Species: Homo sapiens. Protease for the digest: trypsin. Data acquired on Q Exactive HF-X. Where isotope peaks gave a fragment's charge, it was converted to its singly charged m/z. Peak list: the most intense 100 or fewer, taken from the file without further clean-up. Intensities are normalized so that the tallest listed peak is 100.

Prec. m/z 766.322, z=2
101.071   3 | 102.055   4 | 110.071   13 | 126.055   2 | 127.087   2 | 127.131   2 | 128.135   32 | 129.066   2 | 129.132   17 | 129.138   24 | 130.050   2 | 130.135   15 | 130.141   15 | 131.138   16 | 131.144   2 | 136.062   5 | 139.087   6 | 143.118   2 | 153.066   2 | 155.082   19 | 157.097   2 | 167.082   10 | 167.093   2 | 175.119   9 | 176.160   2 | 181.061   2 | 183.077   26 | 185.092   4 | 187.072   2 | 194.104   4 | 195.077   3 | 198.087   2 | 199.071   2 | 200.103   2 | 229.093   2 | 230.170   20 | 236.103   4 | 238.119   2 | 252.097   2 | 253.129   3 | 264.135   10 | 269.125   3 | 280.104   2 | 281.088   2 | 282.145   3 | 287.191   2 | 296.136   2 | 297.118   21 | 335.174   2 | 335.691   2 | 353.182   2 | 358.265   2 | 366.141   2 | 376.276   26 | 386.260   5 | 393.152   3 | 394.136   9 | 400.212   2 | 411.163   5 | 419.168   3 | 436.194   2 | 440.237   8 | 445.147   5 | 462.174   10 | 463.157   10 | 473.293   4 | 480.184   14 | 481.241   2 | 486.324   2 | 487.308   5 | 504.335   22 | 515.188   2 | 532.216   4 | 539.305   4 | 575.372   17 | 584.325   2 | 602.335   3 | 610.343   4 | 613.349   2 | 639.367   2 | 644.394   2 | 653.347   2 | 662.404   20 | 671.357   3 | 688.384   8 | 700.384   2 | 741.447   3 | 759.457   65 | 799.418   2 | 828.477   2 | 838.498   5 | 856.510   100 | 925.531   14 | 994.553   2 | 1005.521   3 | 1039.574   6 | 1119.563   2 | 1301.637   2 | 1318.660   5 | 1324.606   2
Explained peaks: 376.276 = y1, 504.335 = y2, 575.372 = y3, 662.404 = y4, 759.457 = y5, 856.510 = y6, 358.265 = y1-H2O, 486.324 = y2-H2O, 487.308 = y2-NH3, 644.394 = y4-H2O, 741.447 = y5-H2O, 838.498 = y6-H2O, 925.531 = y7-H3PO4, 1039.574 = y8-H3PO4, 183.077 = b2-H3PO4, 297.118 = b3-H3PO4, 411.163 = b4-H3PO4, 157.097 = PS-CO internal, 167.082 = PS-H2O internal, 185.092 = PS internal, 200.103 = AQ internal, 229.093 = NN internal, 264.135 = PPS-H2O internal, 282.145 = PPS internal, 353.182 = PPSA internal, 481.241 = PPSAQ internal, 101.071 = Q immonium, 230.170 = cleaved tag, 127.131 = tag reporter, 128.135 = tag reporter, 129.132 = tag reporter, 129.138 = tag reporter, 130.135 = tag reporter, 130.141 = tag reporter, 131.138 = tag reporter, 131.144 = tag reporter
Peptide: (ac)-S(ph)ANNS(ph)PPSAQK(tmt)
Confidence in the match: confident, 99%
PTMs: acetylation on the N-terminus, phosphorylation on S1, phosphorylation on S5 and a TMT 6/10/11-plex tag on K11
Chemical formula: C54[13C]4H97N16[15N]O27P2
Calculated mass: 1530.6320 Da
Matched intensity: 68%
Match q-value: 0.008
Protein: Serine/threonine-protein kinase D3 (PRKD3, O94806)
Species: Homo sapiens
Precursor neutral mass: 1530.629 Da